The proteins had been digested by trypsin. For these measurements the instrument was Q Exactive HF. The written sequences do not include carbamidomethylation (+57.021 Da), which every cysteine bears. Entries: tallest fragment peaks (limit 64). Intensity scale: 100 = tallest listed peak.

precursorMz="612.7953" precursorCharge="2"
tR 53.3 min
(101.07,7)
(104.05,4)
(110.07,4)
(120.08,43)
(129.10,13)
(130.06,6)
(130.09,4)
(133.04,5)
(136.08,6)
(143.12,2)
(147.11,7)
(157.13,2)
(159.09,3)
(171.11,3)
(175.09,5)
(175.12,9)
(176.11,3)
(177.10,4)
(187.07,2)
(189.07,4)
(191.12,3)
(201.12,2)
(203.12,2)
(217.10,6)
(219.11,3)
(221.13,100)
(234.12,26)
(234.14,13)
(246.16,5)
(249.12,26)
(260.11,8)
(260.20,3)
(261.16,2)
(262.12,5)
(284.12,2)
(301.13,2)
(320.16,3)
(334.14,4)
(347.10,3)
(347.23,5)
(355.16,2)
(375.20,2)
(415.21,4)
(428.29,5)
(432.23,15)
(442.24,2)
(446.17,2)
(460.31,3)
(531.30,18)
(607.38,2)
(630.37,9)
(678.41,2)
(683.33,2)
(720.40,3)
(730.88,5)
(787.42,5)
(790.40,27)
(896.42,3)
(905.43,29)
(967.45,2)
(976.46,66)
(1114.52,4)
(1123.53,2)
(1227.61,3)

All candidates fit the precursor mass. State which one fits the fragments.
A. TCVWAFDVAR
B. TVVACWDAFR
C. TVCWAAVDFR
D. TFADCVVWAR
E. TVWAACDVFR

(D)

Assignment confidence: confident, 99%
What each peak is: 120.08 (imm F), 133.04 (imm C(cam)), 159.09 (imm W), 175.12 (y1), 187.07 (int. AD), 191.12 (int. FA-CO), 219.11 (int. FA), 221.13 (a2), 246.16 (y2), 249.12 (b2), 260.11 (int. CV), 320.16 (b3), 334.14 (int. FAD), 347.10 (int. ADC), 415.21 (y3-NH3), 432.23 (y3), 446.17 (int. ADCV), 531.30 (y4), 630.37 (y5), 790.40 (y6), 905.43 (y7), 976.46 (y8), 1123.53 (y9)